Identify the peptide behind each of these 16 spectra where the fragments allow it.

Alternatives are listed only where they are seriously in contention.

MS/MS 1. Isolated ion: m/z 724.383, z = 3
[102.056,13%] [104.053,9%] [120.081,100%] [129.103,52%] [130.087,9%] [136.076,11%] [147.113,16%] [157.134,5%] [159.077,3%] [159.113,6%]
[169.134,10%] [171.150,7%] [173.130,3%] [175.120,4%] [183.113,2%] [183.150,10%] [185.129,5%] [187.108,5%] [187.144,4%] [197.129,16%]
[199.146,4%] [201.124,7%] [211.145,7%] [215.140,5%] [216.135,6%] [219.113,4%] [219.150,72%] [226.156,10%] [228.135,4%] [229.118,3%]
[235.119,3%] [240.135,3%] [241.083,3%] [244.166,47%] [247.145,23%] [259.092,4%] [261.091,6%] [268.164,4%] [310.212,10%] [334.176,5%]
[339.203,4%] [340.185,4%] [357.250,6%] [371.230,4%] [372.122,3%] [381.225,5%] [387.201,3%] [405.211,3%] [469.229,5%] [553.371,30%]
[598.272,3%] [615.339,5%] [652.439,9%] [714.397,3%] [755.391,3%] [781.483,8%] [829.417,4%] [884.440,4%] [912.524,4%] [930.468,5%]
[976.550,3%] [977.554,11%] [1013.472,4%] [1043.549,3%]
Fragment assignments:
102.056  Imm-E
104.053  Imm-M
120.081  Imm-F
129.103  y1-H2O
130.087  y1-NH3
147.113  y1
159.077  int(AS)
169.134  int(VP-CO)
183.150  int(PL-CO)
197.129  int(VP)
201.124  int(EV-CO)
211.145  int(PL)
216.135  int(SK)
219.150  a2
226.156  y2-H2O
229.118  int(EV)
241.083  int(EE-H2O)
244.166  y2
247.145  b2
259.092  int(EE)
261.091  int(EM)
310.212  int(PVL)
340.185  int(PLE)
357.250  y3
387.201  b4-H2O
405.211  b4
469.229  int(PLEE)
553.371  y5
598.272  int(PLEEE)
652.439  y6
781.483  y7
912.524  y8
Peptide candidates:
#1 FVASKPLEEEEMEVPVLPK [confident]
Share of listed intensity explained: 78%; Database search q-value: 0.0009; Organism: Homo sapiens

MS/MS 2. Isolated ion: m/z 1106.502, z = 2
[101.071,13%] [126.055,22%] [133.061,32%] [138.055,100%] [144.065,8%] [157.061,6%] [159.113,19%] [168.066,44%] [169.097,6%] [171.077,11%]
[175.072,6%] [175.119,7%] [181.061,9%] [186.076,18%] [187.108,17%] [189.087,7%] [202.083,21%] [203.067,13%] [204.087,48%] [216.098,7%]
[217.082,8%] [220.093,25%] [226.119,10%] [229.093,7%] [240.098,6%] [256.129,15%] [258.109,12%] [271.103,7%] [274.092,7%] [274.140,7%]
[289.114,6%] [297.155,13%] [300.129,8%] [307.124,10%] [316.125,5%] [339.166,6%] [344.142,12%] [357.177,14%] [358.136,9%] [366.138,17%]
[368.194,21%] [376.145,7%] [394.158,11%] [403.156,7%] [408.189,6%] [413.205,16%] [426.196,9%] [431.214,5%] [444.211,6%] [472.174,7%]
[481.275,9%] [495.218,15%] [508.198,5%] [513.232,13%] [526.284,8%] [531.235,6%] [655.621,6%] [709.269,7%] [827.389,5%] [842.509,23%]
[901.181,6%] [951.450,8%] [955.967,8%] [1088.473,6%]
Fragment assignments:
133.061  y1
159.113  a2
169.097  b2-H2O
187.108  b2
202.083  y2-H2O
203.067  y2-NH3
216.098  int(SGA)
220.093  y2
226.119  int(PAG)
256.129  b3-H2O
274.140  b3
289.114  y3-H2O
297.155  int(PAGA)
307.124  y3
316.125  int(SNN)
357.177  b4-H2O
368.194  int(PAGAA)
376.145  y4-H2O
394.158  y4
403.156  int(SNNS)
444.211  b5-H2O
481.275  int(PAGAAI)
508.198  y5
531.235  b6-H2O
709.269  y7
827.389  b10-H2O
Peptide candidates:
#1 SVSTSSPAGAAIASTSGASNNSSSN [fairly confident]
Share of listed intensity explained: 36%; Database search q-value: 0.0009; Organism: Homo sapiens

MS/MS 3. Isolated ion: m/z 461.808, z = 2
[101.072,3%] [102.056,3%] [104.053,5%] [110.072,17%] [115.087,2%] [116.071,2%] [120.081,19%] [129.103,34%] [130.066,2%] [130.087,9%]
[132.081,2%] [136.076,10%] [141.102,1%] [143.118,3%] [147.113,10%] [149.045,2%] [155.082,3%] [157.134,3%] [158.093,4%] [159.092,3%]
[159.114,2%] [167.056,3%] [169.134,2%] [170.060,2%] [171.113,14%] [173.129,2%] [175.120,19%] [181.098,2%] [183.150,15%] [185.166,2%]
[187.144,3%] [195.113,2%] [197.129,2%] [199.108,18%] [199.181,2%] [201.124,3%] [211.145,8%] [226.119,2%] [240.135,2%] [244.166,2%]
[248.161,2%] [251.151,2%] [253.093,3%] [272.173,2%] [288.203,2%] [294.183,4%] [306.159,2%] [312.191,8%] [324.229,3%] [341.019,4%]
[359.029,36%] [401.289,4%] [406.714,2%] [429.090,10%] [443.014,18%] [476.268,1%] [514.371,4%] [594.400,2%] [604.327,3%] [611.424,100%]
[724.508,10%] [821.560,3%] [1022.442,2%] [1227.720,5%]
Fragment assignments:
158.093  y1-NH3
171.113  a2
175.120  y1
181.098  b2-H2O
183.150  int(PI-CO)
199.108  b2
211.145  int(PI)
288.203  y2
294.183  b3-H2O
312.191  b3
324.229  int(IPL)
401.289  y3
514.371  y4
594.400  y5-NH3
611.424  y5
724.508  y6
821.560  y7
Peptide candidates:
#1 TPIPLLLR [confident]
Share of listed intensity explained: 46%; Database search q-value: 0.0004; Organism: Homo sapiens

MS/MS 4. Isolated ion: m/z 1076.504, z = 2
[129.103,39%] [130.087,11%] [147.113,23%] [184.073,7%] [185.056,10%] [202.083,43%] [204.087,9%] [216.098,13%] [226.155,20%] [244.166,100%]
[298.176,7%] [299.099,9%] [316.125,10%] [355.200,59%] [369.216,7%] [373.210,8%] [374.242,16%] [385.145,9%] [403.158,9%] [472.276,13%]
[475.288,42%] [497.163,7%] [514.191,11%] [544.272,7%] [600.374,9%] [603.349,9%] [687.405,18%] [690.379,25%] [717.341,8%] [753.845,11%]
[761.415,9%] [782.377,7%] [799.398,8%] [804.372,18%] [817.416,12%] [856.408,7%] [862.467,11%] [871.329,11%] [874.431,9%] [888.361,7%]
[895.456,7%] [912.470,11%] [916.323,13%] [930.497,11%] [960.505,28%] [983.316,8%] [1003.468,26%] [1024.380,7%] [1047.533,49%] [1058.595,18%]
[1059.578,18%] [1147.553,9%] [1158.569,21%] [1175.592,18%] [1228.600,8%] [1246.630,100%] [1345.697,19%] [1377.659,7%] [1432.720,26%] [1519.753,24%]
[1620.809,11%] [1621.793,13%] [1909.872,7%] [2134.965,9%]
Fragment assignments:
129.103  y1-H2O
130.087  y1-NH3
147.113  y1
184.073  b2-H2O
185.056  b2-NH3
202.083  b2
216.098  int(QS)
226.155  y2-H2O
244.166  y2
299.099  b3-NH3
316.125  b3
355.200  y3-H2O
373.210  y3
385.145  b4-H2O
403.158  b4
472.276  y4
514.191  b5-H2O
600.374  y5
687.405  y6
960.505  y9
1047.533  y10
1158.569  y11-NH3
1175.592  y11
1246.630  y12
1345.697  y13
1432.720  y14
1519.753  y15
1620.809  y16
Peptide candidates:
#1 SNNSETSSVAQSGSESKVEPK [confident]
Share of listed intensity explained: 63%; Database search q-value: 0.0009

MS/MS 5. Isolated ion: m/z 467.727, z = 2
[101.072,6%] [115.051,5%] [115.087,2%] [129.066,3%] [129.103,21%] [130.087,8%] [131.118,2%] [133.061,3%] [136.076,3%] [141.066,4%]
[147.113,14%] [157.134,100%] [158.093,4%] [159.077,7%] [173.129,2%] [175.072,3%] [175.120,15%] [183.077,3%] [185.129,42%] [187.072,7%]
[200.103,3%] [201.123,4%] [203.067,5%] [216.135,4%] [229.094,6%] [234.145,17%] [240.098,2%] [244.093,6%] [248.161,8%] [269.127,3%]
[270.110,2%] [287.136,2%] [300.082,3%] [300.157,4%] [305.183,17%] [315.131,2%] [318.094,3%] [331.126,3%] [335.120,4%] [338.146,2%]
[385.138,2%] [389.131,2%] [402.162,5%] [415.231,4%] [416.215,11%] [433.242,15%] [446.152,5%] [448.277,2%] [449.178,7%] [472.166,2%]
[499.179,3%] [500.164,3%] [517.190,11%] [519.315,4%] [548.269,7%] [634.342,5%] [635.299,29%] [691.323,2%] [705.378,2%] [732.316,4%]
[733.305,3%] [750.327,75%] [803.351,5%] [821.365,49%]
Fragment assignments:
101.072  Imm-Q
129.103  y1-H2O
130.087  y1-NH3
141.066  int(AS-H2O)
147.113  y1
157.134  a2
159.077  int(AS)
175.072  int(DS-CO)
185.129  b2
187.072  int(AD)
200.103  int(QA)
203.067  int(DS)
216.135  y2-H2O
234.145  y2
244.093  int(DQ)
269.127  int(QAS-H2O)
287.136  int(QAS)
300.082  int(DSD-H2O)
300.157  b3
305.183  y3
315.131  int(DQA)
318.094  int(DSD)
331.126  int(SDQ)
389.131  int(ADSD)
402.162  int(SDQA)
415.231  y4-H2O
416.215  y4-NH3
433.242  y4
446.152  int(DSDQ)
548.269  y5
635.299  y6
732.316  y7-H2O
733.305  y7-NH3
750.327  y7
803.351  y8-H2O
821.365  y8
Peptide candidates:
#1 LADSDQASK [confident]
Share of listed intensity explained: 82%; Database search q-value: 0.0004; Organism: Homo sapiens

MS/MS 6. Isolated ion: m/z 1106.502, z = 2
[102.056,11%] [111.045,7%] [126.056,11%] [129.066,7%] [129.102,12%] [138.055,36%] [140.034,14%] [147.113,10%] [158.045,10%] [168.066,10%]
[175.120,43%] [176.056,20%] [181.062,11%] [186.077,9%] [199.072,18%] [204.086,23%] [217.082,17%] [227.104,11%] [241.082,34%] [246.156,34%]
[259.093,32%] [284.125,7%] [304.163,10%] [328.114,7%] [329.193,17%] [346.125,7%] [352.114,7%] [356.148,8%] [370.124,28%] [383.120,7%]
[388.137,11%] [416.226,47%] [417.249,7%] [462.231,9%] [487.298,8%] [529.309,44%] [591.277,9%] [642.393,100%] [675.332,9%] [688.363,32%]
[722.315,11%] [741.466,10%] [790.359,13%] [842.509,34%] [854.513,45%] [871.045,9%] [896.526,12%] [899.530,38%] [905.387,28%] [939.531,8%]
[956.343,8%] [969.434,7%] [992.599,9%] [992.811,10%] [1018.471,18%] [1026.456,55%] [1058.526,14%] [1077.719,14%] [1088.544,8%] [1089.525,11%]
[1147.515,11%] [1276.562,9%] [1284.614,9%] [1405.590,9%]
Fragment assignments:
102.056  a1
175.120  y1
241.082  b2-H2O
246.156  y2
259.093  b2
370.124  b3-H2O
388.137  b3
688.363  y6
Peptide candidates:
#1 EEEEVAYDWSERNTNIAR as its M+1 isotope [tentative]

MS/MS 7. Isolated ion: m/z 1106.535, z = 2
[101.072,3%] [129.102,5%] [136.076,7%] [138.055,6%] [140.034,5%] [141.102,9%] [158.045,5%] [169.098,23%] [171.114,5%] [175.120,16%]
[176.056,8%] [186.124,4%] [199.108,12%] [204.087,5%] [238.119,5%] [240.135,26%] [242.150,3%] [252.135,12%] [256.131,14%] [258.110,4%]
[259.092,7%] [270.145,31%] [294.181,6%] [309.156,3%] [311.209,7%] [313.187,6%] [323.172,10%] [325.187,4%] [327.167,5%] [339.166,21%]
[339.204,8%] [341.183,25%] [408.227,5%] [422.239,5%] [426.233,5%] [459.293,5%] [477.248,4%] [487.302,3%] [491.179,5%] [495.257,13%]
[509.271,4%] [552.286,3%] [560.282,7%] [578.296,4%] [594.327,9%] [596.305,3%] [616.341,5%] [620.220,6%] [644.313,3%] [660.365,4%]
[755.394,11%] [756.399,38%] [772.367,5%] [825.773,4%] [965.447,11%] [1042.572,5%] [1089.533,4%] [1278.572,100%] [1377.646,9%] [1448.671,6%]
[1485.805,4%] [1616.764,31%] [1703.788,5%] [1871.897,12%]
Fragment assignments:
141.102  int(PA-CO)
169.098  int(PA)
171.114  a2
175.120  y1
199.108  b2
238.119  int(PAS-H2O)
240.135  int(PAA)
242.150  a3
252.135  b3-H2O
256.131  int(PAS)
270.145  b3
313.187  a4
323.172  b4-H2O
327.167  int(APAS)
339.204  int(PAAV)
341.183  b4
408.227  int(PAAPA)
495.257  int(PAAPAS)
509.271  b6
578.296  b7-H2O
596.305  b7
965.447  y10
1278.572  y13
1377.646  y14
1448.671  y15
1616.764  y17
1703.788  y18
1871.897  y20
Peptide candidates:
#1 TPAAPASPAAVPSEGSGGSTTGWR [fairly confident]
Share of listed intensity explained: 64%; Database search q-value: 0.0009; Organism: Homo sapiens

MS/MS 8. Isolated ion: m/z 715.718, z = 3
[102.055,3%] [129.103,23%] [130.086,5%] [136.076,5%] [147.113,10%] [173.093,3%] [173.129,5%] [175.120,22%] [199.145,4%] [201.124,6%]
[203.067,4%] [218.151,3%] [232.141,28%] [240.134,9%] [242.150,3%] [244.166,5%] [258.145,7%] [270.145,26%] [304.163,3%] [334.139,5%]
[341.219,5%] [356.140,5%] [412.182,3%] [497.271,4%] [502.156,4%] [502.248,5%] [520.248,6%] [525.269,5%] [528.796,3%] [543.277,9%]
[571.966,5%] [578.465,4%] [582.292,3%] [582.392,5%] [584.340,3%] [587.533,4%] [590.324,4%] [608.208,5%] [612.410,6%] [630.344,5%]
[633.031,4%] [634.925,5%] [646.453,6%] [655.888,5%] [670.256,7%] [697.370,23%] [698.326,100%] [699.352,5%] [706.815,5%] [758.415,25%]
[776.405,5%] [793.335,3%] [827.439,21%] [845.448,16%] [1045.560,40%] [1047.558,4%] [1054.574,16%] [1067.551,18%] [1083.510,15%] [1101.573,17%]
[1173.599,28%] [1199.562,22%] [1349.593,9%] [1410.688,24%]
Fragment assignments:
102.055  Imm-E
129.103  y1-H2O
130.086  y1-NH3
136.076  Imm-Y
147.113  y1
173.129  a2
201.124  b2
497.271  b6-H2O
630.344  y6
758.415  y8
Peptide candidates:
#1 TVLSGGSLYIEIPGGALPEGSK [tentative]

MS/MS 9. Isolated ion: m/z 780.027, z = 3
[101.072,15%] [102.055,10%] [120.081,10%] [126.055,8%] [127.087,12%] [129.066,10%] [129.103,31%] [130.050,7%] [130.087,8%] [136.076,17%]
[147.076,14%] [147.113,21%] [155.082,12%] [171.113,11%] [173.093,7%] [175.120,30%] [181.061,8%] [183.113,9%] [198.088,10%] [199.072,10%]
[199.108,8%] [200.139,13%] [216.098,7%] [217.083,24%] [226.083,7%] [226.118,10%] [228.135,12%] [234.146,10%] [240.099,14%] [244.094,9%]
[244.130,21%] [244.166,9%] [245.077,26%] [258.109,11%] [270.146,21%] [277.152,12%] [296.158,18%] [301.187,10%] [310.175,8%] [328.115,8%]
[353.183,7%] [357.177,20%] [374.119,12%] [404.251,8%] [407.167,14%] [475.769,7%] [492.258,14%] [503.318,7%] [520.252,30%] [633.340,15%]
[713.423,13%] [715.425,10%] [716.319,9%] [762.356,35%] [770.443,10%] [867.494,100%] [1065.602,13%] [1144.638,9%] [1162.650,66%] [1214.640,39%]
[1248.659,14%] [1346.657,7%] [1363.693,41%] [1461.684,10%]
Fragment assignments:
101.072  Imm-Q
102.055  Imm-E
129.103  y1-H2O
130.087  y1-NH3
147.113  y1
198.088  int(AGS-H2O)
216.098  int(AGS)
217.083  a2
244.094  int(DAG)
244.166  y2
245.077  b2
258.109  int(ADA)
301.187  y3
353.183  int(GPPT)
357.177  int(GPTT)
374.119  b3
475.769  y10-H2O++
713.423  y7
770.443  y8
867.494  y9
1065.602  y11
1144.638  y12-H2O
1162.650  y12
Peptide candidates:
#1 DEEQSEADAGSGPPTPGPTTLGPK [fairly confident]
Share of listed intensity explained: 44%; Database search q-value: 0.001; Organism: Homo sapiens

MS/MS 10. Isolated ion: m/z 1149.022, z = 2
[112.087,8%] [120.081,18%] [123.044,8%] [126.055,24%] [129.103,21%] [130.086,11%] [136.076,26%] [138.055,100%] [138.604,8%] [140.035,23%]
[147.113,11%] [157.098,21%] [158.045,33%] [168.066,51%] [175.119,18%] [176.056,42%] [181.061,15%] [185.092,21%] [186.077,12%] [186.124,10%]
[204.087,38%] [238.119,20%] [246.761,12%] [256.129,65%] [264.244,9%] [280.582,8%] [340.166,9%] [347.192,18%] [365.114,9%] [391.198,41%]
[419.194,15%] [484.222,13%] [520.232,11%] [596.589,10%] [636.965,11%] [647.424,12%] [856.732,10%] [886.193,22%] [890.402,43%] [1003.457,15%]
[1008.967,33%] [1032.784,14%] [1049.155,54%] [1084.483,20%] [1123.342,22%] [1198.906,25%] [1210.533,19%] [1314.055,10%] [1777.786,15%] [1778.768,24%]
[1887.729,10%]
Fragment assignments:
129.103  y1-H2O
130.086  y1-NH3
136.076  Imm-Y
147.113  y1
157.098  a2
185.092  b2
238.119  b3-H2O
256.129  b3
347.192  y3
391.198  a4
419.194  b4
520.232  b5
890.402  y9-NH3
1210.533  y12
1777.786  y17
Peptide candidates:
#1 SPAYTPQNLDSESESGSSIAEK [fairly confident]
Share of listed intensity explained: 32%; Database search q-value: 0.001; Organism: Homo sapiens

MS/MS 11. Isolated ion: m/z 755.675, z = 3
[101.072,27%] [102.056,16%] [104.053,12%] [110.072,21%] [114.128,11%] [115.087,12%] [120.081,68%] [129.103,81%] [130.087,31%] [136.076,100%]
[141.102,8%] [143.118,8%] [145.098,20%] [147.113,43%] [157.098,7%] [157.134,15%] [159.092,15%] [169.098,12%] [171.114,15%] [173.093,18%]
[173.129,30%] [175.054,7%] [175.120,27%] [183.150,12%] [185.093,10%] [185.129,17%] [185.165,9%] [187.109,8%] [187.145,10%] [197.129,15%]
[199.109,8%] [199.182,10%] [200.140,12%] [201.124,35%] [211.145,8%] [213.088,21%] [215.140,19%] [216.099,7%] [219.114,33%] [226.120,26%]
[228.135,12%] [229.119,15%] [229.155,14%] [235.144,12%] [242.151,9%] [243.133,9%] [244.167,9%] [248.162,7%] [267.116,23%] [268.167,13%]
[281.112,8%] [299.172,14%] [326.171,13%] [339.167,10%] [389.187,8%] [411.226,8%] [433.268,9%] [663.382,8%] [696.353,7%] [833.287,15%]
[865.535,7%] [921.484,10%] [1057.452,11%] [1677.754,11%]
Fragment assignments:
101.072  Imm-Q
104.053  Imm-M
129.103  y1-H2O
130.087  y1-NH3
136.076  Imm-Y
147.113  y1
248.162  y2
267.116  a2
326.171  int(PDL)
411.226  y3
696.353  y6
1057.452  y9
Peptide candidates:
#1 YMPDLTPQYVDDMDGLYTK [fairly confident]
Share of listed intensity explained: 32%; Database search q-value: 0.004; Organism: Homo sapiens

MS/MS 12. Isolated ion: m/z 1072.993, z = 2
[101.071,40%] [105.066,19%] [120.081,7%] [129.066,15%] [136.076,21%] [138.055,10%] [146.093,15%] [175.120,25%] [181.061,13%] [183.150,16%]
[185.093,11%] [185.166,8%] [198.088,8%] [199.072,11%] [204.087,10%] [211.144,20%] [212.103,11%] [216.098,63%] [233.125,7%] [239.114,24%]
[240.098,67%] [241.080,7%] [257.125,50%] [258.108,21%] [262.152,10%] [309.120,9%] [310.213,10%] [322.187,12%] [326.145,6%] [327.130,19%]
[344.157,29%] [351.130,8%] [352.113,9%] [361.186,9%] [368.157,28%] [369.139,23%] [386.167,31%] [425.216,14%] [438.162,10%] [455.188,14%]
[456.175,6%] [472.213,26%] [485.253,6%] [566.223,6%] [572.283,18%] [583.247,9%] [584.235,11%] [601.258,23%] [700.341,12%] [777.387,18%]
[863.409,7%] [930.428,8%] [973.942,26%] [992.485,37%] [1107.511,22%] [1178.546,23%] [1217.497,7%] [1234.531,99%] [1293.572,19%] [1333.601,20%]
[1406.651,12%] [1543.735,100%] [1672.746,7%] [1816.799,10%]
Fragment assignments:
101.071  Imm-Q
120.081  Imm-F
136.076  Imm-Y
175.120  y1
198.088  b2-H2O
199.072  b2-NH3
216.098  b2
310.213  int(PLV)
322.187  y2
326.145  b3-H2O
327.130  b3-NH3
344.157  b3
368.157  int(QQE-H2O)
386.167  int(QQE)
455.188  b4-NH3
472.213  b4
485.253  y3
572.283  y4
583.247  b5-H2O
584.235  b5-NH3
601.258  b5
700.341  y5
863.409  y6
1217.497  y9-H2O
Peptide candidates:
#1 SQQQEPLVC[+58.0055]PNYQSYFR [fairly confident]

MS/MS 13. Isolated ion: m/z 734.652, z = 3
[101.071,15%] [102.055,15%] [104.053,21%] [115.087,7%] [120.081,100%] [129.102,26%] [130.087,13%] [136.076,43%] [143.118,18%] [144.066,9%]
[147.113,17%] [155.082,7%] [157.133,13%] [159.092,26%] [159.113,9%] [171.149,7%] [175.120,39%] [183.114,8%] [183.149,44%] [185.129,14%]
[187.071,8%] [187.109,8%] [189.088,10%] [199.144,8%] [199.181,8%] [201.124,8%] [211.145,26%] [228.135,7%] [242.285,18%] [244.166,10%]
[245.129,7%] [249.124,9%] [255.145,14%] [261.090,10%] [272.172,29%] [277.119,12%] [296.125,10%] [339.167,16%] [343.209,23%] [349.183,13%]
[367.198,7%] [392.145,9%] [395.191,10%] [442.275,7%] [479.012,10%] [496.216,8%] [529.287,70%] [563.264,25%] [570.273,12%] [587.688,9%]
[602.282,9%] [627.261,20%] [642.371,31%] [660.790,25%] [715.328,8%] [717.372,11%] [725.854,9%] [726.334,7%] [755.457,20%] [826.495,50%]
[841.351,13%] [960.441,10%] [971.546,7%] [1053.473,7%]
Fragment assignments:
102.055  Imm-E
104.053  Imm-M
120.081  Imm-F
143.118  a2
175.120  y1
349.183  y3
392.145  int(FED)
496.216  y4
563.264  y5-CH4SO
602.282  int(PIFED)
627.261  y5
726.334  y6
841.351  y7
1053.473  y9-CH4SO
Peptide candidates:
#1 GLMEEDAEPIFEDVMM[+15.9949]SSR [fairly confident]
#2 GLMEEDAEPIFEDVM[+15.9949]MSSR [doubtful]
Share of listed intensity explained: 28%; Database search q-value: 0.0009; Organism: Homo sapiens

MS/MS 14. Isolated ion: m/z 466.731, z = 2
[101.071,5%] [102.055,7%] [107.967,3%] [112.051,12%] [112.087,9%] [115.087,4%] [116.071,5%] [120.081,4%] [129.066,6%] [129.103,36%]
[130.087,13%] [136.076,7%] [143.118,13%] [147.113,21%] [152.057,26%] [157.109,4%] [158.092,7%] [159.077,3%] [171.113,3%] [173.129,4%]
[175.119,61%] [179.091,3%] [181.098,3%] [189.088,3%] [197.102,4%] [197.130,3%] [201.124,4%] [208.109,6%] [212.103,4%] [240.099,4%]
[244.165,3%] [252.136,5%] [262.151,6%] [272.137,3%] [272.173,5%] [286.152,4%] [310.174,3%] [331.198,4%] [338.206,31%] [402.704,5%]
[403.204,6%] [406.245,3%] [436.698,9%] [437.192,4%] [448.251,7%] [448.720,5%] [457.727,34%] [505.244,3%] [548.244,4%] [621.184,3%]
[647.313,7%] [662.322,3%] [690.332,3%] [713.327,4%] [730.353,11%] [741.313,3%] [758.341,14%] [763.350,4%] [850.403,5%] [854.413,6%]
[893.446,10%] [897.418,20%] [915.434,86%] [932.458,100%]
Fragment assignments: no assignments
Peptide candidates: no peptide assigned

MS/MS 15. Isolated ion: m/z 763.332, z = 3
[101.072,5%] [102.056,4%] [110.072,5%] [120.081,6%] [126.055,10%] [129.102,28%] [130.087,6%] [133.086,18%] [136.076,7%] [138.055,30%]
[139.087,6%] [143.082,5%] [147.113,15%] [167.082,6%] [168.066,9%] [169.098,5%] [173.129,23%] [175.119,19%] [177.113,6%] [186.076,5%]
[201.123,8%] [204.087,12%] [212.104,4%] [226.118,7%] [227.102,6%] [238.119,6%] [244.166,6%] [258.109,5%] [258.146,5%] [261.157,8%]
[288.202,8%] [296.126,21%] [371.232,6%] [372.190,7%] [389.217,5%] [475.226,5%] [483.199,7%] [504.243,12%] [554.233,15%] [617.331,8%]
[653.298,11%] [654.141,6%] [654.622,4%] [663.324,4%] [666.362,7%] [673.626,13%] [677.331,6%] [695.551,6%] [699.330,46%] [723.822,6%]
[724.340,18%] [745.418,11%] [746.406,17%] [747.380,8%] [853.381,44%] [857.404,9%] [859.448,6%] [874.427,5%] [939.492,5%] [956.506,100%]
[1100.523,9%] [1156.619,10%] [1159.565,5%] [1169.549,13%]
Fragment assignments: no assignments
Peptide candidates: no confident match

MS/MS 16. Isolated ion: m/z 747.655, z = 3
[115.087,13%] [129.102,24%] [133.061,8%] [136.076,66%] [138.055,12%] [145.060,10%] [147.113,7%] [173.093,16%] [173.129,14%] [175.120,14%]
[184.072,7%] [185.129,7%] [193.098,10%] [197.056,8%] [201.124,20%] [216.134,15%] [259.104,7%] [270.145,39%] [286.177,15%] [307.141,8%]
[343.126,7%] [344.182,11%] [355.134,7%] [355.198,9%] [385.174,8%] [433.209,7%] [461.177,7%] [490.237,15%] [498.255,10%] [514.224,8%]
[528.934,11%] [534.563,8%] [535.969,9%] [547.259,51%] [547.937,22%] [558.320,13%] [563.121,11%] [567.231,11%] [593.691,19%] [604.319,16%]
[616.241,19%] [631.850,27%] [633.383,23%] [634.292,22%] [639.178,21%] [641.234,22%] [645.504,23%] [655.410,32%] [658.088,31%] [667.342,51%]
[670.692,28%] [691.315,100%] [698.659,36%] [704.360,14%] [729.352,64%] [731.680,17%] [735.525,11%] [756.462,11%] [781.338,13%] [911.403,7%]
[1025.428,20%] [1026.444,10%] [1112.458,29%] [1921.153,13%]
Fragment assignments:
136.076  Imm-Y
175.120  y1
433.209  y5
781.338  y16++
1112.458  b12
Peptide candidates:
#1 LGGPC[+58.0055]PPSSNSGISATC[+58.0055]YGSGGR [tentative]

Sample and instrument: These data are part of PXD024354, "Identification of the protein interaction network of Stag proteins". The sample was obtained from Homo sapiens. The study maps chromatin-bound STAG1 (SA1) interaction partners in HCT116 cells with and without acute auxin-induced RAD21 (cohesin) degradation. SA1 immunoprecipitations from untreated, auxin-treated, control siRNA and SA1 siRNA cells, plus IgG mock pulldowns, were compared by label-free quantification in three biological replicates. Digestion was done with trypsin. Acquisition was done on Q Exactive. Where isotope peaks gave a fragment's charge, it was converted to its singly charged m/z.